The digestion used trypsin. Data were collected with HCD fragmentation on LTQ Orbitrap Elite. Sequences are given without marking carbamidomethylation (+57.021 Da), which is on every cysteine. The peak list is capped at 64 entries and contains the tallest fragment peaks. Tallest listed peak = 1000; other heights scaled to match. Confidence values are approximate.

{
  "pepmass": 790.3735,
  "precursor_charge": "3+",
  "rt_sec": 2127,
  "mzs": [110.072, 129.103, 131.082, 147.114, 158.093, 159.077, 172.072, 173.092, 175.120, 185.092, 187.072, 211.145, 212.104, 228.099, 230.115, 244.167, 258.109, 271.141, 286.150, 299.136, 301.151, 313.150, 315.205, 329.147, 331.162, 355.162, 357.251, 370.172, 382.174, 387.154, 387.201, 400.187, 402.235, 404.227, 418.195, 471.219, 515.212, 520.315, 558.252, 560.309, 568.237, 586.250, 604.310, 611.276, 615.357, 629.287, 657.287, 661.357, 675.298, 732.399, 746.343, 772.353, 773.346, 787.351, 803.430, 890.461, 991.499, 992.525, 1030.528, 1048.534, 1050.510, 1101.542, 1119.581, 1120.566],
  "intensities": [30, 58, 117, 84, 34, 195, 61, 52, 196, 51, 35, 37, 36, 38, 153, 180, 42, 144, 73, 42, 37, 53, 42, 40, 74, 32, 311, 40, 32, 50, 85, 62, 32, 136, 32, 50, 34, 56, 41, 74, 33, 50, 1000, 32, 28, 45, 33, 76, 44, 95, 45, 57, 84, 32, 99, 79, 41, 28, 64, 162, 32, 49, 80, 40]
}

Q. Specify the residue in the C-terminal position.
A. K, that is, lysine.

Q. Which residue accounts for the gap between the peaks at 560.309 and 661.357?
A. Gap 101.048: threonine (T), residue mass 101.048.

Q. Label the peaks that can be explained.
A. 147.114 y1 +K, 244.167 y2 +P, 315.205 y3 +A, 402.235 y4 +S, 560.309 y6 +GT, 661.357 y7 +T, 732.399 y8 +A, 803.430 y9 +A, 890.461 y10 +S, 1048.534 y12 +GT, 1119.581 y13 +A, 159.077 b2 +SA, 230.115 b3 +A, 331.162 b4 +T, 418.195 b5 +S, 675.298 b8 +DAA, 129.103 y1-H2O, 1030.528 y12-H2O, 212.104 b3-H2O, 313.150 b4-H2O, 400.187 b5-H2O, 515.212 b6-H2O, 586.250 b7-H2O, 657.287 b8-H2O, 131.082 a2, 258.109 DAA internal, 301.151 AAGT internal

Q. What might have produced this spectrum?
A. {"SAATSDAAGTTSGTAAGTSAATGTSAPK": "90%"}

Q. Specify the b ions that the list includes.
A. b2, b3, b4, b5 and b8.

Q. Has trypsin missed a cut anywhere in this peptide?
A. Missed sites: 0.

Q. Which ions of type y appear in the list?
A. y1, y2, y3, y4, y6, y7, y8, y9, y10, y12 and y13.